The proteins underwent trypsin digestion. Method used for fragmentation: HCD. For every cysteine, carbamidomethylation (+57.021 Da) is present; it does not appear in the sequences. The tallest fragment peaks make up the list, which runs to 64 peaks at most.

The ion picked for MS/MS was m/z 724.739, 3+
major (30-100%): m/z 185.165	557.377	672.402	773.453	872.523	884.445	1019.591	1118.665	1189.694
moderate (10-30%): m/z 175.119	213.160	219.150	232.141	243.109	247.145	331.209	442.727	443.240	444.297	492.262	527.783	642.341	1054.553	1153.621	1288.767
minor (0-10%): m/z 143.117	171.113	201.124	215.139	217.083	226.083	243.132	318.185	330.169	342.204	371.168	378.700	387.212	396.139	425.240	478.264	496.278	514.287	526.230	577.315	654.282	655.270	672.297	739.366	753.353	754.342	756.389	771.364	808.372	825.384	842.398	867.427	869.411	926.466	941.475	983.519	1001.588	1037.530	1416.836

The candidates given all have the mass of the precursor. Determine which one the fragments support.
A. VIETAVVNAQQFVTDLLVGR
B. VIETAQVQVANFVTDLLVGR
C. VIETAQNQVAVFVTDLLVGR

The peptide is VIETAQNQVAVFVTDLLVGR (C). Matched b and y ions: 13 for A, 14 for B and 22 for C.

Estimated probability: 99%
Fragment annotation: 175.119 -> y1, 232.141 -> y2, 331.209 -> y3, 444.297 -> y4, 557.377 -> y5, 672.402 -> y6, 773.453 -> y7, 872.523 -> y8, 1019.591 -> y9, 1118.665 -> y10, 1189.694 -> y11, 1288.767 -> y12, 1416.836 -> y13, 213.160 -> b2, 342.204 -> b3, 514.287 -> b5, 642.341 -> b6, 756.389 -> b7, 884.445 -> b8, 983.519 -> b9, 1054.553 -> b10, 1153.621 -> b11, 1001.588 -> y9-H2O, 425.240 -> b4-H2O, 496.278 -> b5-H2O, 739.366 -> b7-NH3, 867.427 -> b8-NH3, 1037.530 -> b10-NH3, 185.165 -> a2, 143.117 -> int VA-CO, 171.113 -> int VA, 201.124 -> int VT, 215.139 -> int IE-CO, 217.083 -> int TD, 219.150 -> int VF-CO, 243.109 -> int QN, 243.132 -> int IE, 247.145 -> int VF, 371.168 -> int QNQ